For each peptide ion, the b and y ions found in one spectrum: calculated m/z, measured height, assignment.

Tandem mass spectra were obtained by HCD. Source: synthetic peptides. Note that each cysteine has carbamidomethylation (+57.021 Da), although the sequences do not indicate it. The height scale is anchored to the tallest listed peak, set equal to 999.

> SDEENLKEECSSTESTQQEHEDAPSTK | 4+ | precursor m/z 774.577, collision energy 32
```text
1457.650 Th / 80 = y13
1370.618 Th / 50 = y12
1321.521 Th / 30 = b11
1269.571 Th / 70 = y11
1234.489 Th / 50 = b10
1204.511 Th / 70 = y21 2+
1141.512 Th / 280 = y10
1140.464 Th / 110 = y20 2+
1075.943 Th / 60 = y19 2+
1074.459 Th / 220 = b9
1013.453 Th / 210 = y9
1011.421 Th / 150 = y18 2+
1003.423 Th / 80 = y26 3+
965.081 Th / 110 = y25 3+
945.416 Th / 150 = b8
931.406 Th / 380 = y17 2+
922.067 Th / 140 = y24 3+
887.890 Th / 450 = y16 2+
884.411 Th / 350 = y8
879.052 Th / 180 = y23 3+
844.374 Th / 649 = y15 2+
841.038 Th / 110 = y22 3+
816.373 Th / 30 = b7
803.343 Th / 300 = y21 3+
793.850 Th / 579 = y14 2+
747.352 Th / 250 = y7
729.329 Th / 999 = y13 2+
688.278 Th / 250 = b6
685.813 Th / 270 = y12 2+
635.289 Th / 90 = y11 2+
618.309 Th / 180 = y6
575.194 Th / 110 = b5
571.260 Th / 80 = y10 2+
563.252 Th / 90 = y15 3+
537.733 Th / 60 = b9 2+
507.230 Th / 40 = y9 2+
503.282 Th / 679 = y5
473.212 Th / 30 = b8 2+
461.151 Th / 140 = b4
442.709 Th / 110 = y8 2+
432.245 Th / 769 = y4
335.193 Th / 130 = y3
332.109 Th / 390 = b3
248.160 Th / 210 = y2
203.066 Th / 959 = b2
147.113 Th / 180 = y1
```

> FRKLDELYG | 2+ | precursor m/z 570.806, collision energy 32
```text
902.509 Th / 999 = b7
789.425 Th / 899 = b6
660.383 Th / 450 = b5
545.356 Th / 110 = b4
533.290 Th / 220 = b8 2+
451.758 Th / 500 = b7 2+
432.272 Th / 60 = b3
395.216 Th / 160 = b6 2+
330.695 Th / 150 = b5 2+
304.177 Th / 70 = b2
239.103 Th / 869 = y2
```

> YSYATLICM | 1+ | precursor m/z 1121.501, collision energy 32
```text
812.419 Th / 30 = b7
699.335 Th / 230 = b6
586.251 Th / 200 = b5
485.203 Th / 180 = b4
414.166 Th / 230 = b3
310.089 Th / 999 = y2
251.103 Th / 509 = b2
```

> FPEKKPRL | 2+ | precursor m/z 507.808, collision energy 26
```text
867.541 Th / 50 = y7
770.488 Th / 220 = y6
641.446 Th / 140 = y5
630.361 Th / 60 = b5
513.351 Th / 170 = y4
502.266 Th / 80 = b4
442.261 Th / 40 = b7 2+
434.274 Th / 999 = y7 2+
385.748 Th / 130 = y6 2+
385.256 Th / 100 = y3
374.171 Th / 100 = b3
245.128 Th / 70 = b2
```

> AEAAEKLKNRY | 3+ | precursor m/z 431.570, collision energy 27
```text
693.404 Th / 30 = y5
611.333 Th / 200 = y10 2+
580.320 Th / 20 = y4
546.812 Th / 999 = y9 2+
511.293 Th / 120 = y8 2+
475.775 Th / 30 = y7 2+
452.225 Th / 20 = y3
411.253 Th / 20 = y6 2+
272.124 Th / 20 = b3
201.087 Th / 150 = b2
```

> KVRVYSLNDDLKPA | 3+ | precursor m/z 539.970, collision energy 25
```text
1303.700 Th / 70 = b11
1190.616 Th / 40 = b10
885.468 Th / 20 = y8
846.520 Th / 100 = b7
772.384 Th / 170 = y7
745.404 Th / 50 = y13 2+
733.436 Th / 40 = b6
716.401 Th / 509 = b12 2+
658.341 Th / 130 = y6
652.354 Th / 220 = b11 2+
646.404 Th / 30 = b5
595.812 Th / 410 = b10 2+
543.314 Th / 70 = y5
538.298 Th / 130 = b9 2+
480.785 Th / 120 = b8 2+
443.237 Th / 20 = y8 2+
428.287 Th / 100 = y4
423.763 Th / 230 = b7 2+
386.695 Th / 50 = y7 2+
367.221 Th / 60 = b6 2+
323.705 Th / 20 = b5 2+
315.203 Th / 60 = y3
187.108 Th / 999 = y2
```

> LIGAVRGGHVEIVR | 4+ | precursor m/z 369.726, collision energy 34
```text
866.484 Th / 70 = y8
809.463 Th / 20 = y7
752.441 Th / 20 = y6
625.360 Th / 999 = y12 2+
615.382 Th / 390 = y5
596.849 Th / 140 = y11 2+
561.331 Th / 90 = y10 2+
516.314 Th / 859 = y4
511.796 Th / 40 = y9 2+
454.937 Th / 30 = y13 3+
433.746 Th / 40 = y8 2+
417.242 Th / 250 = y12 3+
398.235 Th / 20 = y11 3+
387.271 Th / 400 = y3
376.724 Th / 40 = y6 2+
308.195 Th / 20 = y5 2+
274.187 Th / 110 = y2
227.175 Th / 40 = b2
175.119 Th / 410 = y1
```

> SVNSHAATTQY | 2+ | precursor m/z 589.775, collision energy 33
```text
997.470 Th / 260 = b10
992.443 Th / 110 = y9
878.400 Th / 70 = y8
869.411 Th / 340 = b9
768.363 Th / 629 = b8
667.316 Th / 649 = b7
596.279 Th / 589 = b6
525.242 Th / 410 = b5
384.685 Th / 60 = b8 2+
310.140 Th / 190 = y2
301.151 Th / 90 = b3
187.108 Th / 500 = b2
182.081 Th / 999 = y1
```